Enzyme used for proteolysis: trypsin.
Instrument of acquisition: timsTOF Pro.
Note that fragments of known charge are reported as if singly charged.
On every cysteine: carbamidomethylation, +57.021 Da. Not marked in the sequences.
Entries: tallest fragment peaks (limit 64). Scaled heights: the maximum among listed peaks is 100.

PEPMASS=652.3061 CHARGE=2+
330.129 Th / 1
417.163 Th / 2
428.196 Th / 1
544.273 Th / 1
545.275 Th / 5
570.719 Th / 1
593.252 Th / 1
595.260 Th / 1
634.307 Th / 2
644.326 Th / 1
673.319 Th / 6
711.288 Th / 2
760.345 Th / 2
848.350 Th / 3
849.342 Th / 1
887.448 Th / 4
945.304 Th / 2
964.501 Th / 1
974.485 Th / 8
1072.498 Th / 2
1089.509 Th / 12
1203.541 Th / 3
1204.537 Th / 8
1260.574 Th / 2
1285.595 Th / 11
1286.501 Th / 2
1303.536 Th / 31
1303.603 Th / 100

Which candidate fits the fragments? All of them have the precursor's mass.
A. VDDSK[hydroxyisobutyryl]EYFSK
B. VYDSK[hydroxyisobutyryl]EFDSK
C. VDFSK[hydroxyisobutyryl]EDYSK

Answer: A
Tally of matched b and y ions: 9 for A, 1 for B and 2 for C.

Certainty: 0.90
Peak labels: {"1303.603": "precursor", "1089.509": "y8", "1204.537": "y9", "974.485": "y7", "673.319": "y5", "887.448": "y6", "417.163": "b4", "760.345": "b6", "544.273": "y4", "330.129": "b3"}